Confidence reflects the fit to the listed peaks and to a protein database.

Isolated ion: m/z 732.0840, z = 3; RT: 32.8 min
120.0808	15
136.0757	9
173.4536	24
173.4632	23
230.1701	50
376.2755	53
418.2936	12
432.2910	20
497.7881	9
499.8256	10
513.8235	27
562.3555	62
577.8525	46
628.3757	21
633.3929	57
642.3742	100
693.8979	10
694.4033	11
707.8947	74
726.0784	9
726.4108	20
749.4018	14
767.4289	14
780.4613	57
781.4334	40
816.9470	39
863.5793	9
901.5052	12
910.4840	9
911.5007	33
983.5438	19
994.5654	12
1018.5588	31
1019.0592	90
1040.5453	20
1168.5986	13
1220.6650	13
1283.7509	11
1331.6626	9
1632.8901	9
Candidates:
1. [TMT6plex]-YK[TMT6plex]LYQEMFAWK[TMT6plex]	0.99
Mods: a TMT 6/10/11-plex tag on the N-terminus, a TMT 6/10/11-plex tag on K2 and a TMT 6/10/11-plex tag on K11 | Chemical formula: C98[13C]12H163N18[15N]3O23S | Theoretical neutral mass: 2193.2265 Da | Mass error: +1.7 ppm | Share of listed intensity explained: 71% | From protein: Cytoplasmic dynein 1 heavy chain 1 (DYNC1H1, Q14204) | Residues: 980-990 | Neutral mass: 2193.230 Da | Order taken from the database: K2-L3
Identified fragments:
- b(6) 2+, 642.3742
- b(7) 2+, 707.8947
- y(2), 562.3555
- y(4), 780.4613
- y(3), 633.3929
- y(1), 376.2755
- cleaved tag, 230.1701
- b(5) 2+, 577.8525
- b(8) 2+, 781.4334
- b(9) 2+, 816.9470
- y(5), 911.5007
- b(4) 2+, 513.8235
- y(6), 1040.5453
- p-NH3 3+, 726.4108
- b(3) 2+, 432.2910
- imm F, 120.0808
- y(7), 1168.5986
- y(10) 2+, 901.5052
- b(6), 1283.7509
- imm Y, 136.0757
- y(8), 1331.6626
- p-H2O 3+, 726.0784
- b(9), 1632.8901
- b(3), 863.5793

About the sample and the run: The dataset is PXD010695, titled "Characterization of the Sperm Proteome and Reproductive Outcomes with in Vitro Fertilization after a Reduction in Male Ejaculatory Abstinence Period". The analysed material came from Homo sapiens. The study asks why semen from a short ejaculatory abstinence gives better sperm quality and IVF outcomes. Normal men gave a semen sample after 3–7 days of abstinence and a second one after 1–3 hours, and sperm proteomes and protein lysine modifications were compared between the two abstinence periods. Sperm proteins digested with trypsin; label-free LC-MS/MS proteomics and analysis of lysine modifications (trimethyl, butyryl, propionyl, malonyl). Protein cleavage by trypsin. Tandem mass spectra were obtained on Orbitrap Fusion by means of HCD fragmentation.